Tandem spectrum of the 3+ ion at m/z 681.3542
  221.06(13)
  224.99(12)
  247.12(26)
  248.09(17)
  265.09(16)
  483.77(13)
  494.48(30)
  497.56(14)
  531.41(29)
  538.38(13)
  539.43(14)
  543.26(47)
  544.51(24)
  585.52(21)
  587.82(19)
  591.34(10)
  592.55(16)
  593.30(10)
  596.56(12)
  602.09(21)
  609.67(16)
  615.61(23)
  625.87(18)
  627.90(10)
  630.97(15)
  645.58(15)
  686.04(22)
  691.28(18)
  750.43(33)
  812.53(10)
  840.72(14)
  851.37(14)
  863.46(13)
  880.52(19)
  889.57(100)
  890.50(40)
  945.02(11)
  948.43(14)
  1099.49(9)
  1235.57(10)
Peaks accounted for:
y5	543.26
y7	750.43
y8	863.46
y10++	544.51
y11++	587.82
y16++	812.53
y17++	840.72
y18++	889.57
b2	265.09
b18+++	591.34
y18-H2O++	880.52
b2-H2O	247.12
b9-NH3	851.37
Assignment: K(+8.01)QPGSSTSSSSHLAK(+8.01)PSSSR(+10.01)
Confidence: 0.99
Modified residues: a heavy SILAC label on K1, a heavy SILAC label on K15 and a heavy SILAC label on R20
Formula: C63[13C]18H138N20[15N]8O32
Calculated monoisotopic mass: 2041.0399 Da
Cleavages seen: 9 of 19

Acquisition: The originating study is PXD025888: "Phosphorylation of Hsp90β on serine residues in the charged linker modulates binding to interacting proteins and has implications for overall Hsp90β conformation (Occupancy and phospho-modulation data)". The analysed material came from Homo sapiens. The measurements were made on Orbitrap Fusion. Expect fragment mass errors of up to 0.5 m/z.